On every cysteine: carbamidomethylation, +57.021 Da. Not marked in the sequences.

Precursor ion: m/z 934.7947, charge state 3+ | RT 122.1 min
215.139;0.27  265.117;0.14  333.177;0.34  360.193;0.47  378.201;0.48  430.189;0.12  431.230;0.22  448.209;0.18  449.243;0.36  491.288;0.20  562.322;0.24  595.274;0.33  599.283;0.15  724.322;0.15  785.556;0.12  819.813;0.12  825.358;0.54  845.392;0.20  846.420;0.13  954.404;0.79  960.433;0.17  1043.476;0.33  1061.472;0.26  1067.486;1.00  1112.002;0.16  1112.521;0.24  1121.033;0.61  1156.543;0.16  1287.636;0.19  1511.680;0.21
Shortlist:
* ITYIAPPGTYTIDDTILETEFDGEK [near certain, 99%]
Chemical formula: C127H192N26O45
Share of listed intensity explained: 79%
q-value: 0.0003
Source protein: H(+)-transporting two-sector ATPase (RvY_05477-1, A0A1D1UVQ6)
Species: Ramazzottius varieornatus
Residues the ladder does not order: I1-T2, P6-I12, D13-I16, G23-K25
Marked peaks:
y3 333.177
y4 448.209
y5 595.274
y6 724.322
y7 825.358
y8 954.404
y9 1067.486
y13 1511.680
y20²⁺ 1121.033
y21²⁺ 1156.543
b2 215.139
b3 378.201
b4 491.288
b5 562.322
y4-H2O 430.189
y20-H2O²⁺ 1112.002
y20-NH3²⁺ 1112.521
b3-H2O 360.193
internal TY 265.117
internal TYIA 449.243

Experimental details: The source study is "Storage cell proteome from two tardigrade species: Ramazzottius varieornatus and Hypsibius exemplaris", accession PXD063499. Species in the dataset: Ramazzottius varieornatus and Hypsibius exemplaris. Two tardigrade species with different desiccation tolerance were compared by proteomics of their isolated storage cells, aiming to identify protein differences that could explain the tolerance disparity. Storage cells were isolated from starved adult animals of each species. Storage cells from 100 starved adults per replicate isolated in HBSS, filtered (35 µm), processed with iST kit (lysis, trypsin digestion); nanoLC C18 120 min gradient, Orbitrap Exploris 480 with FAIMS (CV -45/-60), DDA HCD. Sample conditions: material: storage cells; treatment: starved 48 h. Digestion protease: trypsin. For these measurements the instrument was Orbitrap Exploris 480 and fragmentation was done by HCD.